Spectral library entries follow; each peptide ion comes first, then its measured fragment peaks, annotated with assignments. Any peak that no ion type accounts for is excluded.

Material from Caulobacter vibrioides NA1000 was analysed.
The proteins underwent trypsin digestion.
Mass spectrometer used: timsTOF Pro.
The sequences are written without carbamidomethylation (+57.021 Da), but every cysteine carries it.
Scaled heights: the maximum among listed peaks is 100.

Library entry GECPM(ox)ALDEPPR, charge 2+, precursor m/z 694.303
369.220 19 y3
472.733 23 y8++
498.265 13 y4
521.260 100 y9++
601.267 34 y10++
613.287 69 y5
726.379 30 y6
926.453 4 y8-H2O
1041.505 39 y9
Chance of being right: 99%